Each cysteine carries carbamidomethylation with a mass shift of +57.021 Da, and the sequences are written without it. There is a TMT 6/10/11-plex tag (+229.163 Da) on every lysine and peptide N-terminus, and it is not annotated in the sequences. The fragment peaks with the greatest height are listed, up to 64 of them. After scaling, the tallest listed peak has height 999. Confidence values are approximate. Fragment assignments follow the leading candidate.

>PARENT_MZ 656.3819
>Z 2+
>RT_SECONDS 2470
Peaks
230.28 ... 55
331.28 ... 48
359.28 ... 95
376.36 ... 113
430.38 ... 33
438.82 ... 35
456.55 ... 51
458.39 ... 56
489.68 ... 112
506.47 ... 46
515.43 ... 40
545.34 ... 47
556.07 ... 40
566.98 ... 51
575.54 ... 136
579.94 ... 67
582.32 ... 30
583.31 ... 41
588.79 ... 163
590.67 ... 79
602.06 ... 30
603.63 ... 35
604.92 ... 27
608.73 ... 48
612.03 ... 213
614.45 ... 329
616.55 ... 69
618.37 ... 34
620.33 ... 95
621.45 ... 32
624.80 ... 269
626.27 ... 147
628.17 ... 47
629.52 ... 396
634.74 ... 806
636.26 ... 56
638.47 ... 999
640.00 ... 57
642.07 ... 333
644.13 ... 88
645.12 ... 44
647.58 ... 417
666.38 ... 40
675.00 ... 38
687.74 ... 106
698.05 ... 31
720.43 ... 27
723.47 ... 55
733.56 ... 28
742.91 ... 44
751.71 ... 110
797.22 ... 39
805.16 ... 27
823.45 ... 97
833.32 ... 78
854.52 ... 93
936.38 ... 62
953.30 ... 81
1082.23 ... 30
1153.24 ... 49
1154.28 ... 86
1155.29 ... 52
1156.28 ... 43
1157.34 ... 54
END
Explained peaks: 638.47 [y3] | 647.58 [p-H2O²⁺] | 376.36 [y1] | 359.28 [y1-NH3] | 620.33 [y3-H2O] | 854.52 [y5] | 458.39 [b2] | 545.34 [b3] | 430.38 [a2]
Suggested sequence: IDSEVYK [35%]

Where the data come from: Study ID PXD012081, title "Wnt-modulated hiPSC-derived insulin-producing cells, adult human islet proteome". Organism of origin: Homo sapiens. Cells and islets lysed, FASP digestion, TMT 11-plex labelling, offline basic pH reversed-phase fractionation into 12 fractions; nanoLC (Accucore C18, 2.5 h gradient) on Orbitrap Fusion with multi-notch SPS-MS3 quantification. Recorded for this sample: run type: fraction series; material: hiPSC-derived pancreatic endocrine cells and adult pancreatic islets (mixed in TMT pool); extract: basic pH reversed-phase peptide fraction. Protease used: trypsin. Setup: Orbitrap Fusion, CID. The fragment scans are low resolution (about ±0.5 m/z).